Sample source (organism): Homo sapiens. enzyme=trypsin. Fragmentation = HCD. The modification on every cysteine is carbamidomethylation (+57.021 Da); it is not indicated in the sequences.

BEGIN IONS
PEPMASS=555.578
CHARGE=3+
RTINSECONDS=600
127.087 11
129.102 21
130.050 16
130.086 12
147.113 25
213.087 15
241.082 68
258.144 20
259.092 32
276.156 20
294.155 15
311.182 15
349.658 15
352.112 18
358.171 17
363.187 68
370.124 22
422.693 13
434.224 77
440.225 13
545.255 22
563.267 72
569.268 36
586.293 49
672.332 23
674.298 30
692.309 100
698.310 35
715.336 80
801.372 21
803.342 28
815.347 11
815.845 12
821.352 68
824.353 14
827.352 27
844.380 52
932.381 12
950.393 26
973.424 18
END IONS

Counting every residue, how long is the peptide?
A total of 13 residues.

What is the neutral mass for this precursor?
Result 1663.712 Da; calc: (m/z − 1.00728) × 3.

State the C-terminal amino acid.
K (lysine).

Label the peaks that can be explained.
mz,ion
692.31,y6
715.34,b5
434.22,y4
563.27,y5
821.35,y7
241.08,EE-H2O internal
363.19,y3
844.38,b6
586.29,b4
569.27,b4-NH3
698.31,b5-NH3
259.09,EE internal
674.30,y6-H2O
803.34,y7-H2O
827.35,b6-NH3
950.39,y8
147.11,y1
545.26,y5-H2O
129.10,y1-H2O
276.16,y2
258.14,y2-H2O
973.42,b7
358.17,b5^2
311.18,b2-NH3
349.66,b5-NH3^2
422.69,b6^2
440.23,b3-NH3
932.38,y8-H2O
130.09,y1-NH3

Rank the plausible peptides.
(carb)-KREEEEEEEASEK
Estimated probability: 99%

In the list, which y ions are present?
y1, y2, y3, y4, y5, y6, y7 and y8.

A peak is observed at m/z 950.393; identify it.
At m/z 950.393: y8, corresponding to the last 8 residues (EEEEASEK), charge 1+.

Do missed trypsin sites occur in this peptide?
The peptide has 2, after K1 and R2.

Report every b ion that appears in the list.
b4, b5, b6 and b7.